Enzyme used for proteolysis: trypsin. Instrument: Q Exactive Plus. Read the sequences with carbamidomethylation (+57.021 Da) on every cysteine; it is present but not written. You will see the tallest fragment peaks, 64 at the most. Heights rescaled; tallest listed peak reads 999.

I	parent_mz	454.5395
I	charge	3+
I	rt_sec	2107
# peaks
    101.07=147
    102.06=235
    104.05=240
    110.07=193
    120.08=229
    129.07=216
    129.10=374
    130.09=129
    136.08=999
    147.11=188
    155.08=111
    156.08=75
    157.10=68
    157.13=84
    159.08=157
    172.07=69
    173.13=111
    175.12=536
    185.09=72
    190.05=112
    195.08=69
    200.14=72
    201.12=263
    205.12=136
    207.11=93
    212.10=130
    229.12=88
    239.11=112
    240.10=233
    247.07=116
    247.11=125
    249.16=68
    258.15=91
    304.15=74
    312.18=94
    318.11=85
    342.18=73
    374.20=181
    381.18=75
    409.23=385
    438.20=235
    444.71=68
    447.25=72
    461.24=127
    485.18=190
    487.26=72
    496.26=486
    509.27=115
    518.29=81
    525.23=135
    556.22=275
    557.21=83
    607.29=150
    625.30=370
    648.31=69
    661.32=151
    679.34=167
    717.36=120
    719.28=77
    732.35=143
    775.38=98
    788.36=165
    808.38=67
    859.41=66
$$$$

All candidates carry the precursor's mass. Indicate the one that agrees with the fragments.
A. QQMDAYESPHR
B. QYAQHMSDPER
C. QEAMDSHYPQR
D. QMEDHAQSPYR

QQMDAYESPHR, listed as A.

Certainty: probable
Marked peaks: a1 at 101.07, E immonium at 102.06, M immonium at 104.05, H immonium at 110.07, Y immonium at 136.08, int SP-CO at 157.10, y1 at 175.12, int SP at 185.09, y3^2 at 205.12, b2-H2O at 239.11, b2-NH3 at 240.10, int MD at 247.07, y5-H2O^2 at 304.15, y2 at 312.18, int MDA at 318.11, y3 at 409.23, b4-H2O at 485.18, y4 at 496.26, b5-H2O at 556.22, y5-H2O at 607.29, y5 at 625.30, b6-H2O at 719.28, y6 at 788.36, y7 at 859.41